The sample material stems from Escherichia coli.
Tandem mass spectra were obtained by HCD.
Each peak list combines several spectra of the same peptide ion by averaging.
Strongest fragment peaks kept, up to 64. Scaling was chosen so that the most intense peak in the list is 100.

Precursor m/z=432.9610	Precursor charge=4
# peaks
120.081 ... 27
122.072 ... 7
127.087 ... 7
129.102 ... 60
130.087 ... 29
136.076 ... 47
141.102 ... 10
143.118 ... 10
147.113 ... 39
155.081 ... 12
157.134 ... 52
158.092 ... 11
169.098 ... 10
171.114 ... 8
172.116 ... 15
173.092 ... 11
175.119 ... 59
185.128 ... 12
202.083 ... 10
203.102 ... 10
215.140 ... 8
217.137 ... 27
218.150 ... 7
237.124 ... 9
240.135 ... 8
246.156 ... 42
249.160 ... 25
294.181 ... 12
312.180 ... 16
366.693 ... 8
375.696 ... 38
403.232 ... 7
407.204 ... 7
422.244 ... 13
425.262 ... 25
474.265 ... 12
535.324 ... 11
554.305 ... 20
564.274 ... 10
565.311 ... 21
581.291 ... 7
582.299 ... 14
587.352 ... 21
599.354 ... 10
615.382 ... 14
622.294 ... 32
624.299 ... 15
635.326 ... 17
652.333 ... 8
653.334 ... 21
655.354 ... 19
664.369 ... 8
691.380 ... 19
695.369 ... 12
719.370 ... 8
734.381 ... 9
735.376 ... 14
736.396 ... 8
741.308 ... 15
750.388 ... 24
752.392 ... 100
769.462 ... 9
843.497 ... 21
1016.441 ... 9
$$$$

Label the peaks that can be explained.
{"175.119": "y1", "312.180": "y2", "425.262": "y3", "554.305": "y4", "655.354": "y5", "1016.441": "y8", "185.128": "b2", "158.092": "y1-NH3", "695.369": "b7-H2O", "157.134": "a2"}

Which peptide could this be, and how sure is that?
- AIEAAEKDDMTELHR, 99%

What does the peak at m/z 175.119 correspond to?
That's y1 at m/z 175.119, in other words the last residue (R), charge 1+.

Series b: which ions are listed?
b2.

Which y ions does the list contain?
y1, y2, y3, y4, y5 and y8.